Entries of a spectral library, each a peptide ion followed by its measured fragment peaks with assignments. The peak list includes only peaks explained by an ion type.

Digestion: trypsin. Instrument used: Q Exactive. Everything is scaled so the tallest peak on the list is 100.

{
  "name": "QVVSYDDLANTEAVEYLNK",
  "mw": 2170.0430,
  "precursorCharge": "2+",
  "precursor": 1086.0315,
  "peak_list": [[129.102, 26, "y1-H2O"], [136.076, 32, "Imm-Y"], [169.097, 13, "int VS-H2O"], [187.108, 12, "int VS"], [200.139, 100, "a2"], [210.124, 33, "b2-H2O"], [211.107, 13, "b2-NH3"], [223.108, 17, "int SY-CO"], [228.134, 74, "b2"], [244.130, 16, "y2-NH3"], [251.103, 15, "int SY"], [261.156, 44, "y2"], [309.192, 23, "b3-H2O"], [310.175, 20, "b3-NH3"], [327.203, 28, "b3"], [366.130, 14, "int SYD"], [374.240, 21, "y3"], [394.123, 14, "int YDD"], [396.225, 12, "b4-H2O"], [397.210, 15, "b4-NH3"], [481.154, 22, "int SYDD"], [537.304, 42, "y4"], [666.346, 29, "y5"], [836.455, 15, "y7"], [1180.586, 12, "y10"], [1251.625, 14, "y11"]]
}
Confidence: very strong, 99%

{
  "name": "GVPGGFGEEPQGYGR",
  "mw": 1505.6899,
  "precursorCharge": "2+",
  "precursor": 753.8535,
  "peak_list": [[120.081, 25, "Imm-F"], [127.087, 11, "int PG-CO"], [129.102, 68, "a2"], [136.076, 17, "Imm-Y"], [155.082, 31, "int PG"], [169.133, 9, "int VP-CO"], [175.119, 17, "y1"], [187.072, 8, "int GE"], [197.129, 8, "int VP"], [212.103, 51, "int PGG"], [226.119, 22, "int PQ"], [227.102, 15, "int EP"], [232.141, 14, "y2"], [359.170, 11, "int PGGF"], [452.228, 15, "y4"], [545.236, 9, "int PGGFGE"], [675.808, 17, "y13²⁺"], [677.337, 100, "y6"], [806.380, 30, "y7"], [935.421, 12, "y8"], [992.443, 55, "y9"], [1139.508, 12, "y10"], [1196.534, 18, "y11"], [1253.554, 33, "y12"], [1350.600, 8, "y13"]]
}
Confidence: very strong, 99%

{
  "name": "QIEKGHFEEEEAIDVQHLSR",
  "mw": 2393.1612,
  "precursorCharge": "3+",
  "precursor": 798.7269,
  "peak_list": [[120.081, 23, "Imm-F"], [175.119, 22, "y1"], [195.089, 16, "int GH"], [214.155, 41, "a2"], [224.139, 13, "b2-H2O"], [241.082, 15, "int EE-H2O"], [259.092, 14, "int EE"], [262.151, 25, "y2"], [375.236, 25, "y3"], [476.731, 12, "b8-NH3²⁺"], [512.295, 49, "y4"], [540.760, 11, "b9-H2O²⁺"], [541.255, 16, "b9-NH3²⁺"], [605.281, 13, "b10-H2O²⁺"], [605.775, 18, "b10-NH3²⁺"], [640.354, 41, "y5"], [669.800, 11, "b11-H2O²⁺"], [670.297, 20, "b11-NH3²⁺"], [676.343, 17, "b6-NH3"], [705.318, 12, "b12-H2O²⁺"], [705.814, 15, "b12-NH3²⁺"], [739.422, 64, "y6"], [823.415, 11, "b7-NH3"], [854.448, 100, "y7"], [967.531, 41, "y8"], [1038.567, 35, "y9"], [1167.612, 16, "y10"]]
}
Confidence: very strong, 99%

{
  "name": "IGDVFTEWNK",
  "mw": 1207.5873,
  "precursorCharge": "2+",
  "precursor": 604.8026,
  "peak_list": [[120.081, 66, "Imm-F"], [129.102, 100, "y1-H2O"], [130.086, 16, "y1-NH3"], [147.113, 20, "y1"], [159.092, 28, "Imm-W"], [171.113, 23, "b2"], [244.130, 16, "y2-NH3"], [261.156, 35, "y2"], [272.125, 13, "int GDV"], [286.140, 67, "b3"], [447.235, 31, "y3"], [677.325, 17, "y5"], [824.391, 21, "y6"]]
}
Confidence: very strong, 99%

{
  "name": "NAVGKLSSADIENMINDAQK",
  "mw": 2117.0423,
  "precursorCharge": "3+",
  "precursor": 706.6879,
  "peak_list": [[129.102, 100, "y1-H2O"], [130.086, 16, "y1-NH3"], [141.066, 19, "int SA-H2O"], [147.113, 25, "y1"], [158.092, 57, "a2"], [159.076, 16, "int SA"], [186.087, 55, "b2"], [186.123, 22, "int GK"], [187.072, 18, "int AD"], [201.123, 28, "int LS"], [226.083, 19, "int EN-H2O"], [229.118, 23, "int DI"], [230.077, 16, "int ND"], [243.134, 17, "int IE"], [244.093, 22, "int EN"], [257.160, 16, "a3"], [258.145, 22, "y2-NH3"], [285.156, 46, "b3"], [301.115, 21, "int NDA"], [346.209, 28, "y3"], [461.235, 22, "y4"], [470.273, 65, "b5"], [575.279, 55, "y5"], [688.358, 54, "y6"], [819.405, 20, "y7"], [933.443, 23, "y8"], [943.485, 46, "b10"]]
}
Confidence: very strong, 99%